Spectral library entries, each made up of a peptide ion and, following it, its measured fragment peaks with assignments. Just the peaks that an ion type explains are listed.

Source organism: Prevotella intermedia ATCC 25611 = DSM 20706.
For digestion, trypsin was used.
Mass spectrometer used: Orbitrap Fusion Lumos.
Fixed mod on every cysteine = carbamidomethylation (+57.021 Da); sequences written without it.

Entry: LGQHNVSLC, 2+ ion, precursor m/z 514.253
peak_mz 86.096 intensity 22.1 annotation immonium L/I
peak_mz 110.071 intensity 5.8 annotation immonium H
peak_mz 133.043 intensity 18.0 annotation immonium C(cam)
peak_mz 171.113 intensity 1.5 annotation b2
peak_mz 173.129 intensity 3.0 annotation internal SL-CO
peak_mz 179.049 intensity 100.0 annotation y1
peak_mz 201.124 intensity 1.5 annotation internal SL
peak_mz 252.109 intensity 3.0 annotation internal HN
peak_mz 292.133 intensity 13.8 annotation y2
peak_mz 351.176 intensity 3.3 annotation internal HNV
peak_mz 359.685 intensity 2.4 annotation b7-H2O(2+)
peak_mz 368.691 intensity 2.7 annotation b7(2+)
peak_mz 379.165 intensity 1.5 annotation y3
peak_mz 408.236 intensity 3.5 annotation a4
peak_mz 420.199 intensity 1.9 annotation y7-H2O(2+)
peak_mz 436.230 intensity 4.6 annotation b4
peak_mz 437.190 intensity 2.5 annotation internal GQHN
peak_mz 505.250 intensity 2.6 annotation prec-H2O(2+)
peak_mz 533.246 intensity 1.6 annotation b5-NH3
peak_mz 550.274 intensity 9.5 annotation b5
peak_mz 621.347 intensity 4.2 annotation a6
peak_mz 631.333 intensity 1.4 annotation b6-H2O
peak_mz 632.315 intensity 2.4 annotation b6-NH3
peak_mz 649.342 intensity 13.2 annotation b6
peak_mz 708.377 intensity 2.5 annotation a7
peak_mz 718.363 intensity 17.1 annotation b7-H2O
peak_mz 736.373 intensity 15.9 annotation b7
peak_mz 821.463 intensity 3.0 annotation a8
peak_mz 831.446 intensity 7.5 annotation b8-H2O
peak_mz 849.457 intensity 7.4 annotation b8
peak_mz 914.413 intensity 1.4 annotation y8
Estimated confidence: very high

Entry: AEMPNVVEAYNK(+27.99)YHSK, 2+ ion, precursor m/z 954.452
peak_mz 104.053 intensity 10.0 annotation immonium M
peak_mz 129.102 intensity 12.1 annotation y1-H2O
peak_mz 130.086 intensity 8.1 annotation y1-NH3
peak_mz 147.112 intensity 8.1 annotation y1
peak_mz 173.092 intensity 15.4 annotation a2
peak_mz 201.087 intensity 43.2 annotation b2
peak_mz 212.103 intensity 78.5 annotation internal PN
peak_mz 234.145 intensity 8.7 annotation y2
peak_mz 311.172 intensity 74.0 annotation internal PNV
peak_mz 343.143 intensity 16.8 annotation internal MPN
peak_mz 371.204 intensity 25.2 annotation y3
peak_mz 410.239 intensity 18.7 annotation internal PNVV
peak_mz 534.267 intensity 19.9 annotation y4
peak_mz 539.282 intensity 12.4 annotation internal PNVVE
peak_mz 610.319 intensity 10.0 annotation internal PNVVEA
peak_mz 642.297 intensity 11.0 annotation b6
peak_mz 690.359 intensity 11.6 annotation y5
peak_mz 788.893 intensity 30.1 annotation y13(2+)
peak_mz 789.389 intensity 35.5 annotation y13(2+) M+1
peak_mz 804.401 intensity 19.8 annotation y6
peak_mz 967.464 intensity 29.5 annotation y7
peak_mz 1038.502 intensity 57.3 annotation y8
peak_mz 1150.522 intensity 12.1 annotation y9-NH3
peak_mz 1167.542 intensity 89.7 annotation y9
peak_mz 1266.611 intensity 100.0 annotation y10
peak_mz 1365.687 intensity 17.5 annotation y11
peak_mz 1576.770 intensity 35.9 annotation y13
Estimated confidence: high